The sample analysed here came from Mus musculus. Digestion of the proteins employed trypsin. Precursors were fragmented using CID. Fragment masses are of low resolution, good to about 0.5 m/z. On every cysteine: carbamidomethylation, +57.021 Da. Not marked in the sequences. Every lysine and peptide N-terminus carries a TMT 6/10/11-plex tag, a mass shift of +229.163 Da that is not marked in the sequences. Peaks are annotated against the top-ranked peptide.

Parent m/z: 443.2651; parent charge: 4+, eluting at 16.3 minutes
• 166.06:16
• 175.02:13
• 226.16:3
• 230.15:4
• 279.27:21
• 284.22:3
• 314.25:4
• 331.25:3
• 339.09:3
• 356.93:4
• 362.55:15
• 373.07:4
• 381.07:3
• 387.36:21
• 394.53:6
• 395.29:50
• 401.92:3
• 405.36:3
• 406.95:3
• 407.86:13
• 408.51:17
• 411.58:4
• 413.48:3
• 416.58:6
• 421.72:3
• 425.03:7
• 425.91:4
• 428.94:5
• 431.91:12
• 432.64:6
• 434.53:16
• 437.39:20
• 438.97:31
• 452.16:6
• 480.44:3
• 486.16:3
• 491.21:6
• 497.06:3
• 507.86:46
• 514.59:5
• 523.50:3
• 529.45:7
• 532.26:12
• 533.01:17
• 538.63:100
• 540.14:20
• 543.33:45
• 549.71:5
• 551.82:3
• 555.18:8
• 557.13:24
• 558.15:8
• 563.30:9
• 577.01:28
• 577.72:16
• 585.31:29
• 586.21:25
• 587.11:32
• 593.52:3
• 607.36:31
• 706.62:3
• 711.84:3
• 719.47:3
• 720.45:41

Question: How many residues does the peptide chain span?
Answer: 11 residues in total.

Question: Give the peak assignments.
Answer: 175.02 y1 +R; 557.13 y4 +PER; 279.27 y4^2; 395.29 b3^2 +TTK; 507.86 b5^2 +PQ; 543.33 b6^2 +A; 607.36 b7^2 +Q; 533.01 b10^3 +PER; 166.06 y2^2 or b1^2; 720.45 y10^2 or b9^2; 438.97 p-H2O^4; 558.15 y4 isotope

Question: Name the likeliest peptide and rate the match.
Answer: TTKPQAQPERR
Assignment confidence: 99%

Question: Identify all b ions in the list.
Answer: b3, b5, b6, b7 and b10.

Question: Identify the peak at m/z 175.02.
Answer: That's y1 at m/z 175.02, in other words the last residue (R), charge 1+.

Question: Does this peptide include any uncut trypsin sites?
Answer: Total missed: 1 (after R10).